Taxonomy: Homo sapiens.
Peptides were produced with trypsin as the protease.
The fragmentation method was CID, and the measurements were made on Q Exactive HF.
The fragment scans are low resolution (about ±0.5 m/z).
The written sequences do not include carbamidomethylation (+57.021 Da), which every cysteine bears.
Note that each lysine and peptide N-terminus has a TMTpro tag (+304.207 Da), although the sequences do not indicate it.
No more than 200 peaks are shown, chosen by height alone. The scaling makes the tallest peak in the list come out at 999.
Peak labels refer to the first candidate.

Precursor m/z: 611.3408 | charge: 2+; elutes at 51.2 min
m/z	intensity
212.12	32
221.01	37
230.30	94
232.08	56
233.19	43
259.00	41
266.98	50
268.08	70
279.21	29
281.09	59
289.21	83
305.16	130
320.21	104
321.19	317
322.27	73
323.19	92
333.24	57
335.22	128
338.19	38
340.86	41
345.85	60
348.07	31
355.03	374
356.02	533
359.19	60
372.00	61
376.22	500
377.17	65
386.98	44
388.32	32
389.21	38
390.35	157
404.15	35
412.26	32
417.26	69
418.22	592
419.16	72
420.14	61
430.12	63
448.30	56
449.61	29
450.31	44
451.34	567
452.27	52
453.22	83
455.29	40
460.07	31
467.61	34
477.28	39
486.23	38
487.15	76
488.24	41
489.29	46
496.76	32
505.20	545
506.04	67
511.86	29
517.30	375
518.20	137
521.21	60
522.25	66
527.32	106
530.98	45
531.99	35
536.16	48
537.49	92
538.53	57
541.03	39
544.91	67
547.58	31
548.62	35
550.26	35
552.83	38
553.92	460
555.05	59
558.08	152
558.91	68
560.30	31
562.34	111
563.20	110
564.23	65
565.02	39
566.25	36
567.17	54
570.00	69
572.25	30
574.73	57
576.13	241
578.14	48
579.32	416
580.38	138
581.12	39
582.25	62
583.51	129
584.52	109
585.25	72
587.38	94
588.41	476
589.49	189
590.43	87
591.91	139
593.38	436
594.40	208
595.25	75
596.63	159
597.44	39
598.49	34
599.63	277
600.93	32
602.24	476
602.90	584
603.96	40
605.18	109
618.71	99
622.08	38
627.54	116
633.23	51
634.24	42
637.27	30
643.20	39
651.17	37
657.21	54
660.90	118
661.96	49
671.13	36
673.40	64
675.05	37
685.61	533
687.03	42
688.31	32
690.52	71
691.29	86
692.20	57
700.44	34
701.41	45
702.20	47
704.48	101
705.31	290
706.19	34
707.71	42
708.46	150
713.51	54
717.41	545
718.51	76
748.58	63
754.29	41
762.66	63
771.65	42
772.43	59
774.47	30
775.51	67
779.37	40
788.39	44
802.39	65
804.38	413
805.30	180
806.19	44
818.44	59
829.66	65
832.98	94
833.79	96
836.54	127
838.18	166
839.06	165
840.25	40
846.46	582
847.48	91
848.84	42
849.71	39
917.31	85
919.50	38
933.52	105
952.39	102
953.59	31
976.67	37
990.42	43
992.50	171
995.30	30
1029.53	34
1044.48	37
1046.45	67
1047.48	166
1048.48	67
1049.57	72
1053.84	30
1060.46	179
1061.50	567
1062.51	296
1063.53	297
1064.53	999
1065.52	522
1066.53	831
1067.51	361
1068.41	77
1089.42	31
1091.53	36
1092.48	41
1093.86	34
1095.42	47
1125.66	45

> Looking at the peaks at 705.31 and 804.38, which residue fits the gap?
The gap comes to 99.07. The residue that fits is valine (V), residue mass 99.07.

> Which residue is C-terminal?
Arginine, R.

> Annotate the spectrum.
418.22 b1; 846.46 b5; 717.41 b4; 505.20 y4; 376.22 y3; 588.41 b3; 602.24 precursor-18(2+); 804.38 y7; 517.30 b2; 705.31 y6; 589.49 b3 M+1; 805.30 y7 M+1; 1047.48 b7; 390.35 a1; 518.20 b2 M+1; 933.52 b6; 847.48 b5 M+1; 289.21 y2; 487.15 y4-18; 718.51 b4 M+1; 419.16 b1 M+1; 1048.48 b7 M+1; 506.04 y4 M+1; 377.17 y3 M+1; 1029.53 b7-18; 706.19 y6 M+1

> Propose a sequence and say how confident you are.
LVAEESNR
How sure: 0.99
Close rivals: none